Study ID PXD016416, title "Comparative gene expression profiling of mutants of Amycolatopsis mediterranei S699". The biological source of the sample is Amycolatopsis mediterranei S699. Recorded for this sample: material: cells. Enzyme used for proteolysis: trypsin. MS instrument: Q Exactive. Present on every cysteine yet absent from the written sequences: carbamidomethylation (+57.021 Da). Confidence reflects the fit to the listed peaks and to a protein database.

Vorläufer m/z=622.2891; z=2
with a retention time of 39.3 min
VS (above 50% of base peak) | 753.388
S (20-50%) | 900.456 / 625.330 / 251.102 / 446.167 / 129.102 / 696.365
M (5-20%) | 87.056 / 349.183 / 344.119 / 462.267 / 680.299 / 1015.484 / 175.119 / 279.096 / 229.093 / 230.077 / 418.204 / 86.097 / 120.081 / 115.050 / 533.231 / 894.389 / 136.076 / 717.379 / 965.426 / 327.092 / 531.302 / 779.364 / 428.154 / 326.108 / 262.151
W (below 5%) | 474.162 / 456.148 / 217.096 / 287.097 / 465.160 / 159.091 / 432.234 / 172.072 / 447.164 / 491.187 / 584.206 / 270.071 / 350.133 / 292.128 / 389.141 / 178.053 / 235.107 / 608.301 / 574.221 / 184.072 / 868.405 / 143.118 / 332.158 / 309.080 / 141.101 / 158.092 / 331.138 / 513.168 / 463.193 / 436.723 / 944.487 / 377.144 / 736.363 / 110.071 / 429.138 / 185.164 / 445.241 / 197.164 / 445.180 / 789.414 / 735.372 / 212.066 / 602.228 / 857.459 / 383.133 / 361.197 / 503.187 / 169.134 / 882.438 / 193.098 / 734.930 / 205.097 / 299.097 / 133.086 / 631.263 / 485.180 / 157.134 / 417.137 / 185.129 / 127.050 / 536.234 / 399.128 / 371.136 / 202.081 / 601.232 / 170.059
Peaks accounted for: 175.12: y1, 262.15: y2, 349.18: y3, 462.27: y4, 625.33: y5, 696.37: y6, 753.39: y7, 900.46: y8, 1015.48: y9, 115.05: b2, 229.09: b3, 344.12: b4, 491.19: b5, 158.09: y1-NH3, 332.16: y3-NH3, 445.24: y4-NH3, 608.30: y5-NH3, 735.37: y7-H2O, 736.36: y7-NH3, 882.44: y8-H2O, 212.07: b3-NH3, 326.11: b4-H2O, 327.09: b4-NH3, 474.16: b5-NH3, 601.23: b7-H2O, 87.06: a2, 463.19: a5, 172.07: internal-GN, 202.08: internal-ND-CO, 205.10: internal-FG, 230.08: internal-ND, 235.11: internal-AY, 287.10: internal-GND, 292.13: internal-GAY, 377.14: internal-NDF, 86.10: immonium L/I, 120.08: immonium F, 136.08: immonium Y
Likeliest peptide: GGNDFGAYLSSR (99%)
Mods: none
Chemical formula: C53H78N16O19
Monoisotopic mass: 1242.5629 Da
Bonds covered: 10 of 11
Protein match: Uncharacterized protein (RAM_00165, A0A9R0NQ29)
Order taken from the database: none